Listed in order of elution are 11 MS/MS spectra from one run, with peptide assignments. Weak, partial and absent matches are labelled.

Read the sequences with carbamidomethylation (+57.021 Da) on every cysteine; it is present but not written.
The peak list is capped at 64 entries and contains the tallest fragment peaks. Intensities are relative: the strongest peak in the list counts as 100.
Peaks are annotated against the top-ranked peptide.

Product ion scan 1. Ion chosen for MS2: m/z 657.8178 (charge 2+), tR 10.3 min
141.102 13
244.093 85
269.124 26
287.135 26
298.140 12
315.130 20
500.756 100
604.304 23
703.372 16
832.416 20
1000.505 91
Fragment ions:
y5 604.304
y6 703.372
y7 832.416
y9 1000.505
y9^2+ 500.756
b3 244.093
b4 315.130
a4 287.135
int. PAE 298.140
Likeliest peptide: ADGAPAEVDEKGR
Assignment confidence: probable
Precursor mass error: -0.1 ppm
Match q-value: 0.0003

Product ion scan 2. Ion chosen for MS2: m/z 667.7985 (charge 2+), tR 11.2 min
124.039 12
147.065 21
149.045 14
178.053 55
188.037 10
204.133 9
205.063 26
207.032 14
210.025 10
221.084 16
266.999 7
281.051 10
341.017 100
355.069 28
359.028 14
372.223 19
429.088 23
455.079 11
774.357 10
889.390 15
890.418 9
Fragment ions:
y2 204.133
y4 372.223
y8 774.357
y9 889.390
b2 205.063
Likeliest peptide: GM[+15.9949]IQDGDETPAGK
Assignment confidence: probable
Precursor mass error: +0.3 ppm
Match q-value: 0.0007

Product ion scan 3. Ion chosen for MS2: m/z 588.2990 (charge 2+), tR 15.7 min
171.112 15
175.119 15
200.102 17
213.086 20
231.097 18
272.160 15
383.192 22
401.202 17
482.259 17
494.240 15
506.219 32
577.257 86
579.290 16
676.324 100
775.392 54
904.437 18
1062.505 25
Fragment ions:
y1 175.119
y4 506.219
y5 577.257
y6 676.324
y7 775.392
y8 904.437
y10 1062.505
b2 171.112
b3 272.160
b4 401.202
y9-H2O^2+ 494.240
b4-H2O 383.192
b5-H2O 482.259
p-H2O^2+ 579.290
int. TE-H2O 213.086
int. TE 231.097
Likeliest peptide: LGTEVVASEDR
Assignment confidence: secure
Precursor mass error: +0.4 ppm
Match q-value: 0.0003

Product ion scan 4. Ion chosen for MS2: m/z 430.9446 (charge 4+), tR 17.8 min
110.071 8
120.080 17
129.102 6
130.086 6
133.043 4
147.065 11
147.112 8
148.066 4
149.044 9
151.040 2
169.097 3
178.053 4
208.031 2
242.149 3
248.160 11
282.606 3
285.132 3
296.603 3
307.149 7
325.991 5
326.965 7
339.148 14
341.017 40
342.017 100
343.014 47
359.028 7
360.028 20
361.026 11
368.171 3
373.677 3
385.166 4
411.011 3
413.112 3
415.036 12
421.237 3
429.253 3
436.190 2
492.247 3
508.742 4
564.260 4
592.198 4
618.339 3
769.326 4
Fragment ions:
y1 147.112
y2 248.160
y5 564.260
y8^3+ 307.149
y9^2+ 508.742
b4 592.198
b4^2+ 296.603
y1-H2O 129.102
y1-NH3 130.086
b3-CH4SO 368.171
immonium H 110.071
immonium F 120.080
immonium C(cam) 133.043
Likeliest peptide: FM[+15.9949]HCLPAFHNSDTK
Assignment confidence: probable
Precursor mass error: -0.3 ppm
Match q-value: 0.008

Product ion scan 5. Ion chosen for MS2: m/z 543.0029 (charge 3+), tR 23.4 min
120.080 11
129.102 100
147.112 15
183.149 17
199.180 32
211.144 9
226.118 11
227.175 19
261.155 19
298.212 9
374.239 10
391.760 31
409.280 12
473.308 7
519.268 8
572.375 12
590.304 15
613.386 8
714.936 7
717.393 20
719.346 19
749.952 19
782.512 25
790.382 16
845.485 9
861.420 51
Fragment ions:
y1 147.112
y2 261.155
y3 374.239
y4 473.308
y5 572.375
y7 782.512
y7^2+ 391.760
y14^2+ 749.952
b7 717.393
b8 845.485
y1-H2O 129.102
int. PIVV 409.280
immonium F 120.080
Likeliest peptide: KAFEAGLKPIVVINK
Assignment confidence: secure
Precursor mass error: +0.0 ppm
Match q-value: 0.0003

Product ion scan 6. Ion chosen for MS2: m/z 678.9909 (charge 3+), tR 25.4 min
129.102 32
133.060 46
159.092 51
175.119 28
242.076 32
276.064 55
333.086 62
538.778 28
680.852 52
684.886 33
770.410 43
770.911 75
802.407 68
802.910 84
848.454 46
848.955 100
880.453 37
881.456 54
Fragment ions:
y1 175.119
y9^2+ 538.778
y14^2+ 802.407
y16^2+ 880.453
b2 276.064
b3 333.086
y14-CH4SO^2+ 770.410
y16-CH4SO^2+ 848.454
y14-CH4SO^2+ isotope 770.911
y14^2+ isotope 802.910
Likeliest peptide: DCGVGDELLLDDGRVVM[+15.9949]R
Assignment confidence: probable
Precursor mass error: -0.1 ppm
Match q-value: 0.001

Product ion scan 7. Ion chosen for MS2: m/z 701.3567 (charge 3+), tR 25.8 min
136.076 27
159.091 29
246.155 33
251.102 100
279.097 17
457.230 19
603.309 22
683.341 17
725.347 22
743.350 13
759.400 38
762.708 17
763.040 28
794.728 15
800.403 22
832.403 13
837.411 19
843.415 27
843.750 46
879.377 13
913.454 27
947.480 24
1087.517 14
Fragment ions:
y2 246.155
y5 603.309
y7 759.400
y9 947.480
b6 743.350
b8 913.454
b8^2+ 457.230
y8-NH3 843.415
Likeliest peptide: RPM[+15.9949]LDNLGLESTGVELDAR
Assignment confidence: probable
Precursor mass error: +0.4 ppm
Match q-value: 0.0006

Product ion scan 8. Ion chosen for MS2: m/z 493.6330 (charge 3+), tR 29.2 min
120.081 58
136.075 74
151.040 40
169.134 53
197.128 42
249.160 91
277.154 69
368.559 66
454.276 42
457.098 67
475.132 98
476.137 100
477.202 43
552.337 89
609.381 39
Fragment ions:
y5 609.381
y8^2+ 454.276
y10^2+ 552.337
y10^3+ 368.559
b2 277.154
a2 249.160
int. VP-CO 169.134
int. VP 197.128
immonium Y 136.075
Likeliest peptide: LYVPVANLHLIAR
Assignment confidence: probable
Precursor mass error: +0.2 ppm
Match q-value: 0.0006

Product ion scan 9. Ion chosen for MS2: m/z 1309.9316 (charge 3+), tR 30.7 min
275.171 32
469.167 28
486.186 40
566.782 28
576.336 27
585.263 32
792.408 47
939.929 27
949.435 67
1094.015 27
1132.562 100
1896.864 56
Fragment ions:
y3 275.171
y6 576.336
y8 792.408
y11 1132.562
y11^2+ 566.782
y17 1896.864
b6 585.263
y17-H2O^2+ 939.929
b5-NH3 469.167
Likeliest peptide: NENGAVIDAPSDADSYIGLEPVYEEM[+15.9949]PGWSESTLGAK
Assignment confidence: uncertain

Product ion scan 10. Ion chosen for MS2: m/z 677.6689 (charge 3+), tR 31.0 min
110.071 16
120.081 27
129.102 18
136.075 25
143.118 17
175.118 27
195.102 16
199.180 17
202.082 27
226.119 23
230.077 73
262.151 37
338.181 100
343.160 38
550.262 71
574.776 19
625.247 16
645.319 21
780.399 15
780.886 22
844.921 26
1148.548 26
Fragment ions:
y1 175.118
y2 338.181
y4 550.262
y9 1148.548
y9^2+ 574.776
y14^2+ 780.399
y15^2+ 844.921
b2 230.077
b3 343.160
b15-H2O^2+ 780.886
a2 202.082
immonium H 110.071
immonium F 120.081
immonium Y 136.075
Likeliest peptide: NDIEGLGALFSNHIPDYR
Assignment confidence: probable
Precursor mass error: -0.4 ppm
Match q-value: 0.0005

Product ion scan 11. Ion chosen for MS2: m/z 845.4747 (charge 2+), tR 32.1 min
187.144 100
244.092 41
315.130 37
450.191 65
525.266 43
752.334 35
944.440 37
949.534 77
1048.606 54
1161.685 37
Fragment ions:
y5 525.266
y9 949.534
y10 1048.606
y11 1161.685
a2 187.144
int. NE 244.092
int. ANE 315.130
Likeliest peptide: TIANEIVPTILGSSFK
Assignment confidence: uncertain
Runners-up: TLANEIVPTILGSSFK [uncertain]

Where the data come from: Conditions of this sample: material: biological traces on historical clothing; extract: SDS-PAGE single band, trypsin digest. The proteins were cleaved with trypsin. The mass spectrometer was Orbitrap Astral.